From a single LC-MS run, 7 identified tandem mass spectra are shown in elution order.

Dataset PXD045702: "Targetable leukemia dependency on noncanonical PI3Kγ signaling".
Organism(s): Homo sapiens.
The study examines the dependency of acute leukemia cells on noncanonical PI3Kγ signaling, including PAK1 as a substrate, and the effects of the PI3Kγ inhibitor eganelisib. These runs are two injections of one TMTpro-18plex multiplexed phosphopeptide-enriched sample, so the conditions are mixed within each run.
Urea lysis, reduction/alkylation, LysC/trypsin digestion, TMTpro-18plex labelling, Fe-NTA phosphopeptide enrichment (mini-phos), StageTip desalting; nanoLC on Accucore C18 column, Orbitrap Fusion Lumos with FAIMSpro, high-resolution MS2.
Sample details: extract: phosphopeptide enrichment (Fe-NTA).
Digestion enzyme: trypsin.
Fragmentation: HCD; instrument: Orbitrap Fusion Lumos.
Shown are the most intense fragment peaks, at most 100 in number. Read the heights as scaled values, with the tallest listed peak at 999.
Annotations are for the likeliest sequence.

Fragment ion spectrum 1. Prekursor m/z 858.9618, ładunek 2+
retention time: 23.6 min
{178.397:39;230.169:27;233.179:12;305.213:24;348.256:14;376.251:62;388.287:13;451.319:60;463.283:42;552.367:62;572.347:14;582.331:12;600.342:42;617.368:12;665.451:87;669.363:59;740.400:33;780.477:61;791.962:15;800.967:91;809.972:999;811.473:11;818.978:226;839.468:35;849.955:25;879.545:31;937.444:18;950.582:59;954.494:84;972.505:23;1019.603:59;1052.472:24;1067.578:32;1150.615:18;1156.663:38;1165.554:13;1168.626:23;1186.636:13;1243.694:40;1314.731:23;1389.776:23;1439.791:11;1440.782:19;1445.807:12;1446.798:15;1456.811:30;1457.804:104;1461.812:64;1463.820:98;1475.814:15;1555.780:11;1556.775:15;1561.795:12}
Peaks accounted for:
451.319: y(1) +K(tmtpro)
552.367: y(2) +T
665.451: y(3) +I
780.477: y(4) +D
879.545: y(5) +V
950.582: y(6) +A
376.251: b(1) +(tmtpro)-A
463.283: b(2) +S
600.342: b(3) +H
937.444: b(6) +S(ph)AV
1052.472: b(7) +D
1165.554: b(8) +I
1019.603: y(7)-H3PO4
1156.663: y(8)-H3PO4
1243.694: y(9)-H3PO4
582.331: b(3)-H2O
669.363: b(4)-H3PO4
740.400: b(5)-H3PO4
839.468: b(6)-H3PO4
954.494: b(7)-H3PO4
1067.578: b(8)-H3PO4
1168.626: b(9)-H3PO4
348.256: a(1)
572.347: a(3)
809.972: parent-H3PO4++
849.955: parent-H2O++
305.213: whole tag
Best match: (tmtpro)-ASHS(ph)AVDITK(tmtpro) (confidence 99%)
Intensity explained: 68%; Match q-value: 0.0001; From protein: Gephyrin (GPHN, Q9NQX3); Protein positions: 302-311; Species: Homo sapiens; Neutral mass: 1715.909 Da

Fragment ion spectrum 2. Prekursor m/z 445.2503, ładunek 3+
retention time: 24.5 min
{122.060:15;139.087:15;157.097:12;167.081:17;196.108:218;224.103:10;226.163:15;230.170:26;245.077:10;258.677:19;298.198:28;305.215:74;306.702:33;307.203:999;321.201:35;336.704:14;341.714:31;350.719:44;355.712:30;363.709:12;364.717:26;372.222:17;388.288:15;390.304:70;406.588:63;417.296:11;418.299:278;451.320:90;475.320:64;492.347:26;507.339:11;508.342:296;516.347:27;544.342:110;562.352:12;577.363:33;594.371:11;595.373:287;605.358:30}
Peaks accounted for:
451.320: y(1) +K(tmtpro)
226.163: y(1)++
508.342: y(2) +G
595.373: y(3) +S
418.299: b(1) +(tmtpro)-L
475.320: b(2) +G
577.363: y(3)-H2O
544.342: b(3)-H3PO4
390.304: a(1)
305.215: whole tag
Best match: (tmtpro)-LGS(ph)PSGK(tmtpro) (confidence 95%); (tmtpro)-LGSPS(ph)GK(tmtpro) (confidence 5%)
The doubt is over which residue is modified.
Intensity explained: 42%; From protein: Neuroblast differentiation-associated protein AHNAK (AHNAK, Q09666); Protein positions: 557-563; Species: Homo sapiens; Neutral mass: 1332.729 Da

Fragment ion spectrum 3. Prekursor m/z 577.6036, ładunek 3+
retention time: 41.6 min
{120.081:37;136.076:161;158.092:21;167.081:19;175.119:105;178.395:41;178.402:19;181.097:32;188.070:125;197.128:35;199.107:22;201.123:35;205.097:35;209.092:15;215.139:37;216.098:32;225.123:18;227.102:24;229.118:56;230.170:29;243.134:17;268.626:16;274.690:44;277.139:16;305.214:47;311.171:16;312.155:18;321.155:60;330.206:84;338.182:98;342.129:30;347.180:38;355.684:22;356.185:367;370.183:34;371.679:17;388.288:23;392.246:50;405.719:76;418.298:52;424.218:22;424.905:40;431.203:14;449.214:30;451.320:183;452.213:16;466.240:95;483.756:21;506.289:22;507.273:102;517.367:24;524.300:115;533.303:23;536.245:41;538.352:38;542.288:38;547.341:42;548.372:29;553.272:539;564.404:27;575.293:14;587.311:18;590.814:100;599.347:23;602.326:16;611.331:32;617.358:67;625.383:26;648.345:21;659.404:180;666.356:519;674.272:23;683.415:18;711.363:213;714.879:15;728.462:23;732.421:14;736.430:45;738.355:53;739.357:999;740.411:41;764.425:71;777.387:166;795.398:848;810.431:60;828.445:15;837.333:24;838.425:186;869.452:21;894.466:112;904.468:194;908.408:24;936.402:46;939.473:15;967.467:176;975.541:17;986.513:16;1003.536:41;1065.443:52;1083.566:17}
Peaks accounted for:
175.119: y(1) +R
338.182: y(2) +Y
466.240: y(3) +Q
553.272: y(4) +S
277.139: y(4)++
666.356: y(5) +L
795.398: y(6) +E
894.466: y(7) +V
392.246: b(1) +(tmtpro)-S
507.273: b(2) +D
674.272: b(3) +S(ph)
837.333: b(4) +Y
936.402: b(5) +V
1065.443: b(6) +E
158.092: y(1)-NH3
321.155: y(2)-NH3
449.214: y(3)-NH3
536.245: y(4)-NH3
268.626: y(4)-NH3++
648.345: y(5)-H2O
777.387: y(6)-H2O
739.357: b(4)-H3PO4
838.425: b(5)-H3PO4
967.467: b(6)-H3PO4
908.408: a(5)
201.123: int. LS
215.139: int. EL-CO
216.098: int. SQ
225.123: int. EL-H2O
229.118: int. VE
243.134: int. EL
136.076: immonium Y
305.214: whole tag
Best match: (tmtpro)-SDS(ph)YVELSQYR (confidence 99%)
Intensity explained: 59%; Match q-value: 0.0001; From protein: Nuclear cap-binding protein subunit 2 (NCBP2, P52298); Protein positions: 11-21; Species: Homo sapiens; Neutral mass: 1729.789 Da

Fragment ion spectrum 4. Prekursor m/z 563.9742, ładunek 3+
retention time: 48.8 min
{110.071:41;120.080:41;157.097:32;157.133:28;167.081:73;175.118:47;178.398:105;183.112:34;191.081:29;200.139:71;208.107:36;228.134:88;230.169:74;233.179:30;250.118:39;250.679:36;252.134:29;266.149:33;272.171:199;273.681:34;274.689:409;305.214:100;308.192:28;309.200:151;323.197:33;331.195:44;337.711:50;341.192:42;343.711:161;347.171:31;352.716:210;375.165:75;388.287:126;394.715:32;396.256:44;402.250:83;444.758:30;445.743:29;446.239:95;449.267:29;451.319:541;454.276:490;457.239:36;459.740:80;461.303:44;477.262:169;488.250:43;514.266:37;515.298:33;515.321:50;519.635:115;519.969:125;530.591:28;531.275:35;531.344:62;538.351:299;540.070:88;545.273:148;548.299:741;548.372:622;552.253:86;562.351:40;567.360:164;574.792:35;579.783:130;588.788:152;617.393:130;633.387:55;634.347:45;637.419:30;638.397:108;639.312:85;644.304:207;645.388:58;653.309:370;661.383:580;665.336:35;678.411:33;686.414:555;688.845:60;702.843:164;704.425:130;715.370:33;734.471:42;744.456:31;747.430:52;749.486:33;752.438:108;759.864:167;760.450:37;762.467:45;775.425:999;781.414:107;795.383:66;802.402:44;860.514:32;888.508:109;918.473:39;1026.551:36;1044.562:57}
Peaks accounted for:
451.319: y(1) +K(tmtpro)
548.372: y(2) +P
274.689: y(2)++
715.370: y(3) +S(ph)
802.402: y(4) +S
477.262: b(2) +(tmtpro)-GD
548.299: b(3) +A
661.383: b(4) +L
775.425: b(5) +N
888.508: b(6) +L
531.344: y(2)-NH3
617.393: y(3)-H3PO4
309.200: y(3)-H3PO4++
704.425: y(4)-H3PO4
352.716: y(4)-H3PO4++
1044.562: b(8)-H3PO4
449.267: a(2)
633.387: a(4)
747.430: a(5)
860.514: a(6)
200.139: int. LN-CO
228.134: int. LN
305.214: whole tag
Best match: (tmtpro)-GDALNLSS(ph)PK(tmtpro) (confidence 99%)
Intensity explained: 45%; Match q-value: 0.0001; Neutral mass: 1688.901 Da

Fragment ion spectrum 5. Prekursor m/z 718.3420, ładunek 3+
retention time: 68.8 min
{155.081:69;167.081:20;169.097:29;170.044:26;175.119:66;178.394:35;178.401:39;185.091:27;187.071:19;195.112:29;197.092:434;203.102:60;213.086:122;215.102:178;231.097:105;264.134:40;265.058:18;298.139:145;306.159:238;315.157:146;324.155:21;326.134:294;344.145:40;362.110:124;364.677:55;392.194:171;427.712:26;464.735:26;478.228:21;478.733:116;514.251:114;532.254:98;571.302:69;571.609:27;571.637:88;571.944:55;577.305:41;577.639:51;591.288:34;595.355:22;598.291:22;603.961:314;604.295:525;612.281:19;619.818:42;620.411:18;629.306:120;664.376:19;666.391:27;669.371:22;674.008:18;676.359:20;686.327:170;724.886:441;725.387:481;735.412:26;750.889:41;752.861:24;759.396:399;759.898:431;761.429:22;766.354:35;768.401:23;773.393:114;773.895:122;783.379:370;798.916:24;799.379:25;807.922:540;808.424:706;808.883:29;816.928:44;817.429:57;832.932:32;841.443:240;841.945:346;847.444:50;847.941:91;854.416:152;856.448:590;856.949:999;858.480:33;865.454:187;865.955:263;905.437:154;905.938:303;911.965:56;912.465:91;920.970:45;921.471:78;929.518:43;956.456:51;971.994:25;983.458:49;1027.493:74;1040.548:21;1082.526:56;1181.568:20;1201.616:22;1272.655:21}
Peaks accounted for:
175.119: y(1) +R
306.159: y(2) +M
532.254: y(4) +PE
629.306: y(5) +P
315.157: y(5)++
686.327: y(6) +G
783.379: y(7) +P
392.194: y(7)++
854.416: y(8) +A
427.712: y(8)++
983.458: y(9) +E
1082.526: y(10) +V
619.818: y(11)++ +R
676.359: y(12)++ +L
724.886: y(13)++ +P
905.437: y(16)++ +PPS(ph)
603.961: y(16)+++
215.102: b(2) +(ac)-AT
344.145: b(3) +E
612.281: y(5)-NH3
766.354: y(7)-NH3
759.396: y(14)-H3PO4++
799.379: y(14)-H2O++
807.922: y(15)-H3PO4++
856.448: y(16)-H3PO4++
920.970: y(17)-H3PO4++
197.092: b(2)-H2O
326.134: b(3)-H2O
1201.616: b(11)-H3PO4
1272.655: b(12)-H3PO4
298.139: int. EAP
324.155: int. EPP
362.110: int. PPS(ph)
478.228: int. PGPPE
595.355: int. PLRVE
666.391: int. PLRVEA
604.295: y(16)+++ isotope
725.387: y(13)++ isotope
759.898: y(14)-H3PO4++ isotope
808.424: y(15)-H3PO4++ isotope
856.949: y(16)-H3PO4++ isotope
905.938: y(16)++ isotope
921.471: y(17)-H3PO4++ isotope
Best match: (ac)-ATEPPS(ph)PLRVEAPGPPEMR (confidence 99%)
Intensity explained: 72%; From protein: Inositol polyphosphate multikinase (IPMK, Q8NFU5); Protein positions: 2-20; Species: Homo sapiens; Neutral mass: 2152.004 Da

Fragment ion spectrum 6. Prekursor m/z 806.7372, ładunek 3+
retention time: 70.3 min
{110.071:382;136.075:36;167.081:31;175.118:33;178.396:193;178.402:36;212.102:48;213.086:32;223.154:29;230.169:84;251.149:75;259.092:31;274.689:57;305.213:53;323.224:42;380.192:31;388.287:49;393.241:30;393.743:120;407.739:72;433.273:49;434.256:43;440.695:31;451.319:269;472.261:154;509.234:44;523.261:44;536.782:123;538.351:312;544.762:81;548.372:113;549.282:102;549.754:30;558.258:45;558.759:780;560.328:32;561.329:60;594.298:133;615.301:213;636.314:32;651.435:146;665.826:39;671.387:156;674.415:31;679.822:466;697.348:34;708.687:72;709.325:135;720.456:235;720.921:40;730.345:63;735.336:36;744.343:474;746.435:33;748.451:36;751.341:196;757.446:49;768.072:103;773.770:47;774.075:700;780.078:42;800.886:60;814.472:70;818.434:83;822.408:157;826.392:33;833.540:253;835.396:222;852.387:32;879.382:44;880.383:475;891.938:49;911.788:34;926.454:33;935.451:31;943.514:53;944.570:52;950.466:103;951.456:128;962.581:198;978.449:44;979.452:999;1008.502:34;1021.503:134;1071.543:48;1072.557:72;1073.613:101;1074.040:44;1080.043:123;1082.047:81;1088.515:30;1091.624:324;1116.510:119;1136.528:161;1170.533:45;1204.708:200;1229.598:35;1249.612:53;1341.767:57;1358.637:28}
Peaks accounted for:
451.319: y(1) +K(tmtpro)
538.351: y(2) +S
651.435: y(3) +L
818.434: y(4) +S(ph)
891.938: y(12)++
935.451: y(13)++ +S
434.256: b(1) +(tmtpro)-E
549.282: b(2) +D
636.314: b(3) +S
751.341: b(4) +D
880.383: b(5) +E
979.452: b(6) +V
1116.510: b(7) +H
558.759: b(7)++
1229.598: b(8) +L
615.301: b(8)++
1358.637: b(9) +E
679.822: b(9)++
744.343: b(10)++ +E
800.886: b(11)++ +L
720.456: y(4)-H3PO4
833.540: y(5)-H3PO4
962.581: y(6)-H3PO4
1091.624: y(7)-H3PO4
1204.708: y(8)-H3PO4
1341.767: y(9)-H3PO4
671.387: y(9)-H3PO4++
720.921: y(10)-H3PO4++
926.454: y(13)-H2O++
549.754: b(7)-H2O++
735.336: b(10)-H2O++
835.396: b(12)-H3PO4++
852.387: a(5)
951.456: a(6)
1088.515: a(7)
774.075: parent-H3PO4+++
223.154: int. HL-CO
251.149: int. HL
259.092: int. EE
380.192: int. HLE
509.234: int. HLEE
110.071: immonium H
305.213: whole tag
Best match: (tmtpro)-EDSDEVHLEELS(ph)LSK(tmtpro) (confidence 99%)
Intensity explained: 68%; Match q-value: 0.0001; From protein: Lymphocyte-specific protein 1 (LSP1, P33241); Protein positions: 128-142; Species: Homo sapiens; Neutral mass: 2417.190 Da

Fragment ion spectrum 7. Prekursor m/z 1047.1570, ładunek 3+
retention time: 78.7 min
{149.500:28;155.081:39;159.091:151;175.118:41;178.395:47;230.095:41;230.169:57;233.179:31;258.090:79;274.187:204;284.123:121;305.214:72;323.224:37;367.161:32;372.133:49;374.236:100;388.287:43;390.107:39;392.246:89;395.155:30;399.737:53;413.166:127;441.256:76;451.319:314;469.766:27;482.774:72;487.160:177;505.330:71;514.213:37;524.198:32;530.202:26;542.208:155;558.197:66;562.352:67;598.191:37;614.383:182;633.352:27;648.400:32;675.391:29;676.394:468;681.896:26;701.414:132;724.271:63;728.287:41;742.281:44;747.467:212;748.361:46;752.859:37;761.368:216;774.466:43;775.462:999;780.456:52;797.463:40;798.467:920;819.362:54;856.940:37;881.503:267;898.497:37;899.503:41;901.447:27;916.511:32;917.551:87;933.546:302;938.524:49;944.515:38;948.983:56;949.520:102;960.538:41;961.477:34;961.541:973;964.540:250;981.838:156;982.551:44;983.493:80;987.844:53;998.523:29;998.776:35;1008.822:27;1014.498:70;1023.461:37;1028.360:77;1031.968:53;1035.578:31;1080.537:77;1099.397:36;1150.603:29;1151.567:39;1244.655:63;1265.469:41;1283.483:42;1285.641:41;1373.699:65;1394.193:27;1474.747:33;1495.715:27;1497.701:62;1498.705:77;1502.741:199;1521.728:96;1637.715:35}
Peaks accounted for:
451.319: y(1) +K(tmtpro)
614.383: y(2) +Y
701.414: y(3) +S
798.467: y(4) +P
399.737: y(4)++
1080.537: y(6) +TT(ph)
1151.567: y(7) +A
1637.715: y(11)
819.362: y(11)++
392.246: b(1) +(tmtpro)-S
505.330: b(2) +L
562.352: b(3) +G
676.394: b(4) +N
775.462: b(5) +V
961.541: b(6) +W
1244.655: b(9) +PGE
1373.699: b(10) +E
1502.741: b(11) +E
780.456: y(4)-H2O
881.503: y(5)-H3PO4
961.477: y(5)-H2O
441.256: y(5)-H3PO4++
982.551: y(6)-H3PO4
944.515: b(6)-NH3
648.400: a(4)
747.467: a(5)
933.546: a(6)
1474.747: a(11)
1014.498: parent-H3PO4+++
155.081: int. PG
230.095: int. PC(cam)-CO
258.090: int. PC(cam)
284.123: int. PGE
372.133: int. PC(cam)N
390.107: int. C(cam)ND
413.166: int. PGEE
487.160: int. PC(cam)ND
542.208: int. PGEEE
558.197: int. PC(cam)NDA
159.091: immonium W
305.214: whole tag
Best match: (tmtpro)-SLGNVWPGEEEPC(cam)NDATT(ph)PSYK(tmtpro) (confidence 98%)
Intensity explained: 68%; From protein: BEN domain-containing protein 3 (BEND3, Q5T5X7); Protein positions: 107-128; Species: Homo sapiens; Neutral mass: 3138.449 Da